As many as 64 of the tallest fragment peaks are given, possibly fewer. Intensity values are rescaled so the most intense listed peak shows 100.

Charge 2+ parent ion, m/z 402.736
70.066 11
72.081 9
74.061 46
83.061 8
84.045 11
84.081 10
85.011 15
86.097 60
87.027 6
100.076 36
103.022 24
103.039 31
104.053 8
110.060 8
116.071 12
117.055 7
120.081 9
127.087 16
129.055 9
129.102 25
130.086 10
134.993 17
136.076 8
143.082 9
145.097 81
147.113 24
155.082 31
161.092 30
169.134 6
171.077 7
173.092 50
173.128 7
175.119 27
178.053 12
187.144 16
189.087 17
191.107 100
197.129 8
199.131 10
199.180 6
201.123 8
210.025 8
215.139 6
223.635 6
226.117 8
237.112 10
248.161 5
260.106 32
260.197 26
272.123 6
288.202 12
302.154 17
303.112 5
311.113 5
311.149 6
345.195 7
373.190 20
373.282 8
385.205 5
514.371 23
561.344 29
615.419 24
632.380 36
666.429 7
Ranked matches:
  ATAGMLLK (98%)
Mods: none
Chemical formula: C35H65N9O10S
Calculated monoisotopic mass: 803.4575 Da
From protein: Importin subunit beta-2 (KAP104, P38217)
Location: 77-84
Protein's organism: Saccharomyces cerevisiae
Residues whose order the peaks leave open: A1-T2, G4-M5
Marked peaks:
  145.097 a(2)
  86.097 immonium L/I
  173.092 b(2)
  74.061 immonium T
  632.380 y(6)
  260.106 internal-AGM
  155.082 b(2)-H2O
  561.344 y(5)
  260.197 y(2)
  129.102 y(1)-H2O
  147.113 y(1)
  373.190 internal-AGML
  302.154 internal-GML
  130.086 y(1)-NH3
  84.081 immonium K-NH3
  104.053 immonium M
  373.282 y(3)
  226.117 b(3)-H2O

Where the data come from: The study covers Chlamydomonas reinhardtii and Saccharomyces cerevisiae. Sample conditions: material: cell lysate; medium: full medium with 2% glucose; extract: GFP-Trap co-immunoprecipitation, on-bead tryptic digest. Enzymatic digestion was performed using trypsin. Instrument | Q Exactive HF. Multiply charged fragments may be listed at their singly charged m/z, since the data were charge-deconvoluted.